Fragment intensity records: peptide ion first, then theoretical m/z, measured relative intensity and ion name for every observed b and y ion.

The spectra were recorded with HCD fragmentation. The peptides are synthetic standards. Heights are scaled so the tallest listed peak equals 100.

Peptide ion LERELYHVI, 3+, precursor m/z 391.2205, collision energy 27
132.102 51 y1
231.170 29 y2
368.229 18 y3
465.264 24 y7(2+)
471.246 21 b7(2+)
520.780 19 b8(2+)
528.278 21 b4
529.785 100 y8(2+)
804.425 63 b6

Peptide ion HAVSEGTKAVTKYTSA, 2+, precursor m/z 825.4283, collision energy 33
209.103 100 b2
308.172 34 b3
395.204 9 b4
490.762 4 b10(2+)
524.246 10 b5
569.293 14 y5
605.333 14 b12(2+)
670.341 12 y6
682.315 5 b7
686.865 32 b13(2+)
737.388 25 b14(2+)
756.899 7 y15(2+)
780.904 9 b15(2+)
810.410 10 b8
840.446 5 y8
881.448 7 b9
980.516 21 b10
1081.564 7 b11
1126.610 7 y11
1209.659 6 b12
1342.685 12 y13
1372.722 5 b13
1441.753 12 y14
1512.790 4 y15

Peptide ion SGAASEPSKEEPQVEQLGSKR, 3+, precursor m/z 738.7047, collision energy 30
145.061 13 b2
175.119 8 y1
216.098 48 b3
280.679 1 y5(2+)
287.135 19 b4
303.214 1 y2
344.709 3 y6(2+)
374.167 8 b5
390.246 2 y3
409.230 5 y7(2+)
447.267 22 y4
458.764 6 y8(2+)
503.210 10 b6
537.241 2 b11(2+)
560.352 14 y5
571.320 28 y10(2+)
585.767 3 b12(2+)
649.797 7 b13(2+)
688.410 18 y6
699.331 4 b14(2+)
763.852 2 b15(2+)
764.410 4 y13(2+)
807.926 5 y14(2+)
815.389 1 b9
817.453 30 y7
827.881 2 b16(2+)
856.452 100 y15(2+)
884.423 2 b17(2+)
916.521 17 y8
920.974 11 y16(2+)
944.432 5 b10
964.490 35 y17(2+)
1000.008 13 y18(2+)
1035.527 2 y19(2+)
1044.580 3 y9
1073.475 18 b11
1141.632 21 y10
1270.675 3 y11
1298.586 4 b13
1397.654 1 b14
1399.718 3 y12
1526.697 2 b15

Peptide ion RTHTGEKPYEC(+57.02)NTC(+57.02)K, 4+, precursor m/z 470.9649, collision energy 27
147.113 28 y1
198.111 59 b3(2+)
248.635 32 b4(2+)
258.156 10 b2
277.146 7 b5(2+)
303.163 4 b8(3+)
307.143 27 y2
341.636 11 y5(2+)
341.667 12 b6(2+)
357.517 8 b9(3+)
395.215 85 b3
400.532 28 b10(3+)
405.714 17 b7(2+)
408.191 21 y3
453.875 19 b11(3+)
491.889 6 b12(3+)
496.215 23 y12(3+)
522.234 48 y4
525.572 27 b13(3+)
535.773 8 b9(2+)
536.215 9 y8(2+)
541.901 10 y13(3+)
578.916 7 b14(3+)
600.294 13 b10(2+)
664.784 8 y10(2+)
680.309 14 b11(2+)
682.265 79 y5
682.327 8 b6
693.295 100 y11(2+)
737.331 19 b12(2+)
743.819 61 y12(2+)
787.854 16 b13(2+)
810.422 4 b7
811.307 30 y6
974.371 8 y7
1071.423 35 y8

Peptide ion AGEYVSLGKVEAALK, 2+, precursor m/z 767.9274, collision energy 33
129.066 21 b2
147.113 31 y1
258.108 87 b3
260.197 21 y2
331.234 10 y3
402.271 21 y4
408.253 2 y8(2+)
421.172 52 b4
464.795 3 y9(2+)
508.311 18 y10(2+)
520.240 12 b5
531.314 18 y5
557.845 17 y11(2+)
567.295 2 b11(2+)
602.814 2 b12(2+)
607.272 6 b6
630.382 20 y6
638.333 1 b13(2+)
639.377 20 y12(2+)
703.898 7 y13(2+)
720.356 3 b7
732.409 7 y14(2+)
758.477 10 y7
777.378 2 b8
815.499 60 y8
905.473 2 b9
928.583 26 y9
1004.541 6 b10
1015.615 100 y10
1114.683 32 y11
1133.584 4 b11
1204.621 4 b12
1275.658 7 b13
1277.746 7 y12
1388.742 2 b14

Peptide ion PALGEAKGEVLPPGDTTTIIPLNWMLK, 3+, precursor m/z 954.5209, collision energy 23
147.113 2 y1
169.097 3 b2
260.197 2 y2
282.181 3 b3
391.237 2 y3
451.252 4 y7(2+)
468.245 2 b5
533.301 4 b11(2+)
539.282 2 b6
577.317 2 y4
581.827 11 b12(2+)
658.864 2 b14(2+)
667.377 2 b7
691.360 3 y5
716.378 5 b15(2+)
766.901 8 b16(2+)
817.425 9 b17(2+)
853.441 3 b9
867.949 16 b18(2+)
898.984 100 y16(2+)
901.496 60 y7
924.491 21 b19(2+)
952.510 7 b10
981.033 22 b20(2+)
1014.581 27 y8
1065.594 65 b11
1127.665 10 y9
1162.647 3 b12
1228.712 9 y10
1329.760 4 y11
1430.808 3 y12
1699.909 3 y15

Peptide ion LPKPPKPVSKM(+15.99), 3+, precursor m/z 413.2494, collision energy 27
166.053 11 y1
211.144 4 b2
289.154 48 y5(2+)
294.148 3 y2
331.223 5 b6(2+)
339.239 3 b3
353.202 1 y6(2+)
379.750 1 b7(2+)
381.180 12 y3
401.728 3 y7(2+)
436.292 2 b4
450.255 100 y8(2+)
480.249 7 y4
514.302 23 y9(2+)
533.345 1 b5
536.847 1 b10(2+)
562.828 44 y10(2+)
577.301 41 y5
661.440 8 b6
705.396 2 y6
802.449 7 y7
899.502 32 y8

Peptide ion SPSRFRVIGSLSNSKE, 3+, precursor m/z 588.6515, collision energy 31
148.060 27 y1
276.155 14 y2
363.187 4 y3
366.201 2 b6(2+)
544.304 6 b10(2+)
600.846 14 b11(2+)
644.362 25 b12(2+)
701.383 70 b13(2+)
731.395 28 b6
744.900 100 b14(2+)
808.947 17 b15(2+)
821.400 2 y8

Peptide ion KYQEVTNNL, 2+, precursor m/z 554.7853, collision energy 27
132.102 21 y1
246.145 28 y2
275.137 2 b4(2+)
292.166 9 b2
324.671 4 b5(2+)
360.188 9 y3
375.195 11 b6(2+)
420.224 25 b3
432.217 3 b7(2+)
461.235 14 y4
489.238 20 b8(2+)
549.267 29 b4
560.304 2 y5
648.335 100 b5
689.346 2 y6
749.383 39 b6
863.426 42 b7
977.469 37 b8
980.468 2 y8

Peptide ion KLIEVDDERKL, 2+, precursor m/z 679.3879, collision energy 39
242.186 19 b2
260.197 10 y2
355.270 17 b3
416.298 22 y3
437.735 3 y7(2+)
484.313 3 b4
502.256 4 y8(2+)
545.341 100 y4
558.798 5 y9(2+)
583.381 3 b5
660.367 39 y5
775.394 31 y6
813.435 3 b7
874.463 55 y7
1003.505 83 y8
1098.579 8 b9
1116.589 98 y9
1229.674 46 y10

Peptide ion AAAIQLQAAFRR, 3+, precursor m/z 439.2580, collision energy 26
143.081 15 b2
175.119 2 y1
214.119 9 b3
310.685 1 y5(2+)
327.203 1 b4
374.714 3 y6(2+)
431.256 13 y7(2+)
455.261 1 b5
495.286 53 y8(2+)
549.326 1 y4
551.828 37 y9(2+)
587.346 100 y10(2+)
620.363 1 y5
622.865 20 y11(2+)
748.421 1 y6
861.505 1 y7

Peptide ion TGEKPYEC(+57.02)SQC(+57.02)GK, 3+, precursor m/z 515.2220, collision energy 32
147.113 14 y1
159.076 43 b2
204.134 20 y2
288.119 10 b3
290.131 3 y5(2+)
338.669 4 b6(2+)
364.165 54 y3
370.147 14 y6(2+)
403.190 18 b7(2+)
416.214 6 b4
483.205 5 b8(2+)
492.223 21 y4
513.267 2 b5
564.726 31 y9(2+)
579.255 89 y5
628.774 37 y10(2+)
676.330 29 b6
693.295 23 y11(2+)
721.806 100 y12(2+)
739.286 70 y6
805.373 29 b7
868.329 17 y7
965.403 4 b8
1031.392 7 y8
1128.445 56 y9